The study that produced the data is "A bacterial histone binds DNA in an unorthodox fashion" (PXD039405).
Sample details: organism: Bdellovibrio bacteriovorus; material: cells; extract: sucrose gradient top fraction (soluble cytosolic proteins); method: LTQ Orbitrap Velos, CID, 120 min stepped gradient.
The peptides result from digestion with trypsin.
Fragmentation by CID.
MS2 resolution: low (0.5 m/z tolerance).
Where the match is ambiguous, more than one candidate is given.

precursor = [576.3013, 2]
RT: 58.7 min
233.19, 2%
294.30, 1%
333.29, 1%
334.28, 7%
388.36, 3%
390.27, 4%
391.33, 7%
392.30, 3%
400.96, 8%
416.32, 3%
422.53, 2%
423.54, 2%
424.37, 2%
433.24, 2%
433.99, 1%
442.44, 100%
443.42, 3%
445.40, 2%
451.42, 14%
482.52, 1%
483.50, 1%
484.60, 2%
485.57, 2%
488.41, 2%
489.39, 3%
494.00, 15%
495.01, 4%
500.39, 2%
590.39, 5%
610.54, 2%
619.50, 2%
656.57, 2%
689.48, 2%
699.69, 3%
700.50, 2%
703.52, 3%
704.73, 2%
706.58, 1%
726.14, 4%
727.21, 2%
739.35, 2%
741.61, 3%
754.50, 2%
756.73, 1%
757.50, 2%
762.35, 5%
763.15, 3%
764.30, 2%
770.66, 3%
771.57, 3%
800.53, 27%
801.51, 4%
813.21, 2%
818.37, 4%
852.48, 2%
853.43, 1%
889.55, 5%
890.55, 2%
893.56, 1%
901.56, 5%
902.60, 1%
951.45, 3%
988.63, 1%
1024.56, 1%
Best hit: YSTPITTPSGK, 99%
Chemical formula: C51H82N12O18
Error: +0.9 ppm
Intensity explained: 58%
Backbone bonds with an ion: 6 of 10
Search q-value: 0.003
Observed mass: 1150.588 Da
Ion assignments:
233.19, 2% [b2-H2O+]
294.30, 1% [?]
333.29, 1% [?]
334.28, 7% [b3-H2O+]
388.36, 3% [y4+]
390.27, 4% [?]
391.33, 7% [?]
392.30, 3% [?]
400.96, 8% [y8++]
416.32, 3% [?]
422.53, 2% [?]
423.54, 2% [?]
424.37, 2% [?]
433.24, 2% [?]
433.99, 1% [?]
442.44, 100% [y9-H2O++]
443.42, 3% [?]
445.40, 2% [?]
451.42, 14% [y9++]
482.52, 1% [?]
483.50, 1% [?]
484.60, 2% [?]
485.57, 2% [?]
488.41, 2% [?]
489.39, 3% [y5+]
494.00, 15% [?]
495.01, 4% [?]
500.39, 2% [?]
590.39, 5% [y6+]
610.54, 2% [?]
619.50, 2% [?]
656.57, 2% [?]
689.48, 2% [?]
699.69, 3% [?]
700.50, 2% [?]
703.52, 3% [y7+]
704.73, 2% [?]
706.58, 1% [?]
726.14, 4% [?]
727.21, 2% [?]
739.35, 2% [?]
741.61, 3% [?]
754.50, 2% [?]
756.73, 1% [?]
757.50, 2% [?]
762.35, 5% [?]
763.15, 3% [?]
764.30, 2% [?]
770.66, 3% [?]
771.57, 3% [?]
800.53, 27% [y8+]
801.51, 4% [y8+ isotope]
813.21, 2% [?]
818.37, 4% [?]
852.48, 2% [?]
853.43, 1% [?]
889.55, 5% [?]
890.55, 2% [?]
893.56, 1% [?]
901.56, 5% [y9+]
902.60, 1% [y9+ isotope]
951.45, 3% [?]
988.63, 1% [?]
1024.56, 1% [?]